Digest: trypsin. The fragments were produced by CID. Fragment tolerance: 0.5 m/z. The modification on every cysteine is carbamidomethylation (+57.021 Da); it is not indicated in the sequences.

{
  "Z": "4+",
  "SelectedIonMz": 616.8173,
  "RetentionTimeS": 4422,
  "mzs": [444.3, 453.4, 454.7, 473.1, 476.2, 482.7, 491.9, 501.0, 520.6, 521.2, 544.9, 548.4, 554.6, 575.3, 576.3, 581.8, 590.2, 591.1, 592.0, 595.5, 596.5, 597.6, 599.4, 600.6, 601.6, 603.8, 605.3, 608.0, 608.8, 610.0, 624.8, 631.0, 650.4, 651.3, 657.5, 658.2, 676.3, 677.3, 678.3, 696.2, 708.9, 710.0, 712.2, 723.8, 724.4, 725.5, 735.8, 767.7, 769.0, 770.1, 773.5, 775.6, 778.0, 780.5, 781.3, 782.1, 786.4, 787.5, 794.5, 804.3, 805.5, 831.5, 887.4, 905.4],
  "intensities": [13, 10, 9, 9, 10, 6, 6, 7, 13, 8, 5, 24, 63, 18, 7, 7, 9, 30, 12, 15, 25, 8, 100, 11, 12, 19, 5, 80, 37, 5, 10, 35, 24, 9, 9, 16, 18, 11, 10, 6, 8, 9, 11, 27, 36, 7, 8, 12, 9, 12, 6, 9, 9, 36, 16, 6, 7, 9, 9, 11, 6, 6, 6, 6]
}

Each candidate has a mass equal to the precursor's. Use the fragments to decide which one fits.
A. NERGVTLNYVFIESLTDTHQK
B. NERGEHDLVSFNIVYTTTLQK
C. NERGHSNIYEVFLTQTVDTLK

The answer is C. Series b and y, matched ions: 6 for A, 8 for B and 18 for C.

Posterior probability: 99%
Annotated peaks: 476.2 y4, 575.3 y5 +V, 676.3 y6 +T, 804.3 y7 +Q, 905.4 y8 +T, 454.7 b8(2+), 650.4 b11(2+) +YEV, 723.8 b12(2+) +F, 780.5 b13(2+) +L, 554.6 b14(3+) +T, 631.0 b16(3+) +QT, 786.4 y7-18, 887.4 y8-18, 576.3 y5 M+1, 805.5 y7 M+1